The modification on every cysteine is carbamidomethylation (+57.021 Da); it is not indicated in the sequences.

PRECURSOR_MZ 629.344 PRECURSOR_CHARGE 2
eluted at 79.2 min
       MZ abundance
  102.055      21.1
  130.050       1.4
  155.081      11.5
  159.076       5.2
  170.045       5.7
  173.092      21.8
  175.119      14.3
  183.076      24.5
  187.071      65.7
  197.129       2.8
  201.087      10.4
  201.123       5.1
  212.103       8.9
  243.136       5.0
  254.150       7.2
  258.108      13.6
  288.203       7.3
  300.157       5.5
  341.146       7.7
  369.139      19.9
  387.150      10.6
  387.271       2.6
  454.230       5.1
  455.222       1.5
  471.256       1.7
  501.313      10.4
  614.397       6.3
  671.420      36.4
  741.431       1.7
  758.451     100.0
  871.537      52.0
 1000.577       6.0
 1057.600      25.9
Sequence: EAGEISGLNVLR - almost certain
Share of listed intensity explained: 90%
Backbone bonds with an ion: 10 of 11
Interpreted peaks: 758.451 y7, 187.071 GE internal, 871.537 y8, 671.420 y6, 1057.600 y10, 183.076 b2-H2O, 173.092 a2, 102.055 a1, 369.139 b4-H2O, 175.119 y1, 258.108 b3, 387.150 b4, 201.087 b2, 501.313 y4, 288.203 y2, 614.397 y5, 1000.577 y9, 300.157 GEI internal, 159.076 GE-CO internal, 201.123 IS internal, 243.136 EI internal, 387.271 y3, 741.431 y7-NH3

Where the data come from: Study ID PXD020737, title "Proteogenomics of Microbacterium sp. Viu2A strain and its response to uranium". The sample derives from Microbacterium sp. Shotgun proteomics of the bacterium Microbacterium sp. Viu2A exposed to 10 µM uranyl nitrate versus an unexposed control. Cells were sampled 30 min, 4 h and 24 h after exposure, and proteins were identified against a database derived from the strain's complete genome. The sample: strain: Viu2A. Digestion was done with trypsin. These spectra were measured on Q Exactive HF.